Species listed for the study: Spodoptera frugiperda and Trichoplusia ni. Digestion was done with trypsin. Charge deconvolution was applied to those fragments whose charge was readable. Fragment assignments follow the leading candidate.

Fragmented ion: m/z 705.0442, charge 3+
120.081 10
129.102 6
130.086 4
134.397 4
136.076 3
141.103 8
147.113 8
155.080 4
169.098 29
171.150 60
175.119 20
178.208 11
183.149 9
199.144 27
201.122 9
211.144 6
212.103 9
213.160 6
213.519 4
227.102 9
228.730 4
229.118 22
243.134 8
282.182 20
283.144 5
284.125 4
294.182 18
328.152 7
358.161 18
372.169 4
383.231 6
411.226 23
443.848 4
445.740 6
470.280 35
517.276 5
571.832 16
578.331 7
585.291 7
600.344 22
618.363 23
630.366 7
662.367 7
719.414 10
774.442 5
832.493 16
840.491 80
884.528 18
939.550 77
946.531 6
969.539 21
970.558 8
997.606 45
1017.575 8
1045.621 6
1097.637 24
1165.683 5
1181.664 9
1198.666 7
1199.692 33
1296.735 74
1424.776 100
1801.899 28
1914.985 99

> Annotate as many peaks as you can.
F immonium at 120.08, a2 at 171.15, y1 at 175.12, int. PL-CO at 183.15, b2 at 199.14, int. LD-CO at 201.12, int. PL at 211.14, int. VL at 213.16, int. PE at 227.10, int. LD at 229.12, int. PET at 328.15, y4 at 517.28, int. PETKE at 585.29, y5 at 630.37, y7 at 840.49, y8 at 969.54, y9 at 1097.64, y10-NH3 at 1181.66, y10 at 1198.67, y12 at 1424.78, y15 at 1801.90, y16 at 1914.99

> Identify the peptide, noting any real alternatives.
* VVLDFDPETKEPLIQVDR 99%

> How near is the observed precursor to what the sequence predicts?
m/z (calc) = 705.0440; error = +0.2 ppm.

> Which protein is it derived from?
Transcriptional regulator ATRX homolog isoform X1 (LOC113495805, A0A7E5VQI4, Trichoplusia ni), residues 1098 to 1115; the same sequence is also encoded elsewhere (other genes: 2).

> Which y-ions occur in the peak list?
y1, y4, y5, y7, y8, y9, y10, y12, y15 and y16.

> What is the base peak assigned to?
The signal at m/z 1424.776 corresponds to y12, namely the last 12 residues (PETKEPLIQVDR), charge 1+.